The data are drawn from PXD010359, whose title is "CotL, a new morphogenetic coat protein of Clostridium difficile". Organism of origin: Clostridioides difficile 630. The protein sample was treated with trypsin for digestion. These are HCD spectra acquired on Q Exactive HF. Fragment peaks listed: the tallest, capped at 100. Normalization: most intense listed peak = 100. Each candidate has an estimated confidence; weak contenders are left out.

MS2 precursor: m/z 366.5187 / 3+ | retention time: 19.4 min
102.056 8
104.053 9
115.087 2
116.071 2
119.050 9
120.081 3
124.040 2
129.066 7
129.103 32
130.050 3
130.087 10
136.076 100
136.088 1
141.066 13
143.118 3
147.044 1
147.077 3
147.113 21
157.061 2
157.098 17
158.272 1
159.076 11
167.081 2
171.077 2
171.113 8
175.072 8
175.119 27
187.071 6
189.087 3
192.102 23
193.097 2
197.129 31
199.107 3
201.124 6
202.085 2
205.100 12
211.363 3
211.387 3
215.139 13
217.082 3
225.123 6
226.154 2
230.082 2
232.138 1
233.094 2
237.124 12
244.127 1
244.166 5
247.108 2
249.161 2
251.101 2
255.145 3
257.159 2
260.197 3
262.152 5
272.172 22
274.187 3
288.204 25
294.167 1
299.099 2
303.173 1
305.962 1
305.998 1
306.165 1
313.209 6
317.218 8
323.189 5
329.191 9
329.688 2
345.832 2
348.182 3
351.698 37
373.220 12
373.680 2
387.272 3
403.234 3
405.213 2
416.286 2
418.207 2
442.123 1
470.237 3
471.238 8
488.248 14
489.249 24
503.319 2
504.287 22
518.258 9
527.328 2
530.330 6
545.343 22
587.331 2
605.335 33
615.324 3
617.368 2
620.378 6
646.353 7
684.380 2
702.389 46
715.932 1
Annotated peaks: 175.119 = y1, 262.152 = y2, 504.287 = y4, 605.335 = y5, 303.173 = y5 2+, 702.389 = y6, 351.698 = y6 2+, 587.331 = y5-H2O, 294.167 = y5-H2O 2+, 684.380 = y6-H2O, 247.108 = b2-H2O, 237.124 = a2, 104.053 = M immonium, 136.076 = Y immonium
Candidate: YTMPTGK[Carbamidomethyl]SR
Confidence: 0.70